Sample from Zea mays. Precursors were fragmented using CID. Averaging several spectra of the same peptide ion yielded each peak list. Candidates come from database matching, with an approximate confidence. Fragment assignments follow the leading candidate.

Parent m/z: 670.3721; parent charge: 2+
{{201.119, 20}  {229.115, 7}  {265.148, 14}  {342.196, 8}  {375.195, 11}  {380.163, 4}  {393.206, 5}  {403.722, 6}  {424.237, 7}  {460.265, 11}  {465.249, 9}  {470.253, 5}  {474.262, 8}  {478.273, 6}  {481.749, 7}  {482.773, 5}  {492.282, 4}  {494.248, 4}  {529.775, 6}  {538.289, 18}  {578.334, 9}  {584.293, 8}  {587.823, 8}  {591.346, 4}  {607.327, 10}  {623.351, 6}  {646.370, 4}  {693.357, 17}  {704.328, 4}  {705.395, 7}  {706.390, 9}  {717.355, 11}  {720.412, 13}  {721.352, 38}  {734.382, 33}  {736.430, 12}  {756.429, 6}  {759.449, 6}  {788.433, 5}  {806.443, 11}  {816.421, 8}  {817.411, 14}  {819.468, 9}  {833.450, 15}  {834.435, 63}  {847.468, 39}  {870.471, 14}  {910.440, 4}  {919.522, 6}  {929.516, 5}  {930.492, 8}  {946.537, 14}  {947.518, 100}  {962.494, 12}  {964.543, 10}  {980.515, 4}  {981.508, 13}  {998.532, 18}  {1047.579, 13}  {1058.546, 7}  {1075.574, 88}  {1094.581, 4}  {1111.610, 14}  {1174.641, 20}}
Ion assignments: [(265.148, "y2"), (393.206, "y3"), (756.429, "y6"), (870.471, "y7"), (998.532, "y8"), (1111.610, "y9"), (229.115, "b2"), (342.196, "b3"), (470.253, "b4"), (584.293, "b5"), (721.352, "b6"), (834.435, "b7"), (947.518, "b8"), (474.262, "b8^2+"), (1075.574, "b9"), (538.289, "b9^2+"), (1174.641, "b10"), (587.823, "b10^2+"), (375.195, "y3-18"), (981.508, "y8-17"), (1094.581, "y9-17"), (704.328, "b6-17"), (816.421, "b7-18"), (817.411, "b7-17"), (930.492, "b8-17"), (1058.546, "b9-17"), (529.775, "b9-17^2+"), (201.119, "a2"), (693.357, "a6"), (806.443, "a7"), (919.522, "a8"), (1047.579, "a9"), (380.163, "internal QNH"), (478.273, "internal NHLL"), (492.282, "internal HLLQ")]
Top hit: DIIQNHLLQVF [very high, 99%]
Modifications: none
Molecular formula: C62H98N16O17
Monoisotopic mass: 1338.7296 Da
Matched intensity: 67%
Backbone bonds with an ion: 9 of 10
Order not fixed by the main ion series: D1-I2